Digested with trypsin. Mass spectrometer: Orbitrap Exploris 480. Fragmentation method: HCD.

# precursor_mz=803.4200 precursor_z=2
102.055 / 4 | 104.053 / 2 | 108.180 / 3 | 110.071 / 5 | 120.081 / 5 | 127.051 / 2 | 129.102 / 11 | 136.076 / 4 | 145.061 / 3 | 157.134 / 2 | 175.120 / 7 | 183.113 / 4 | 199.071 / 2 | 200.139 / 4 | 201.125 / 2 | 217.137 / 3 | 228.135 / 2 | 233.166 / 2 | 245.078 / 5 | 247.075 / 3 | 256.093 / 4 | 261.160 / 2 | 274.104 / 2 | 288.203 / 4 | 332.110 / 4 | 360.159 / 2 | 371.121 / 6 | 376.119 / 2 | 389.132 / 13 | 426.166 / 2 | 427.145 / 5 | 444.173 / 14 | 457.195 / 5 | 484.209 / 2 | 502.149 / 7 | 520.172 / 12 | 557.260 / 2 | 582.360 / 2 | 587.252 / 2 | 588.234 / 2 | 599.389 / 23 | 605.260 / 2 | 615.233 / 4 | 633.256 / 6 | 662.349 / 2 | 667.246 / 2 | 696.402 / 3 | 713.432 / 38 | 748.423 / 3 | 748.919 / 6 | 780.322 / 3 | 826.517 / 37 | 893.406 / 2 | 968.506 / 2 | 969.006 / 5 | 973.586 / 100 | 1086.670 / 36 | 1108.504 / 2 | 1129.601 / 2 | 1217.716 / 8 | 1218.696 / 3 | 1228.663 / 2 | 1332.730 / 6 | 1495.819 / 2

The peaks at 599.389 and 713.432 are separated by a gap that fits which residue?
A residue mass of 114.043, that of asparagine (N), matches the observed gap of 114.043.

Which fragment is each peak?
{"y1": 175.120, "y2": 288.203, "y5": 599.389, "y6": 713.432, "y7": 826.517, "y8": 973.586, "y9": 1086.670, "y10": 1217.716, "y11": 1332.730, "b2": 145.061, "b3": 274.104, "b4": 389.132, "b5": 520.172, "b6": 633.256, "b7": 780.322, "b8": 893.406, "y5-17": 582.360, "y6-17": 696.402, "b2-18": 127.051, "b3-18": 256.093, "b4-18": 371.121, "a6": 605.260, "internal-IN-28": 200.139, "internal-IN": 228.135, "internal-IF-28": 233.166, "internal-ED": 245.078, "internal-DM": 247.075, "internal-IF": 261.160, "internal-SED": 332.110, "internal-DMI": 360.159, "internal-EDM": 376.119, "imm(E)": 102.055, "imm(M)": 104.053, "imm(F)": 120.081}

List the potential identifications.
GSEDMIFINPTIIR (confidence 99%)

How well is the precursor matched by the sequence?
With a calculated m/z of 803.4189, the error comes to +1.4 ppm.

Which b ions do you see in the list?
b2, b3, b4, b5, b6, b7 and b8.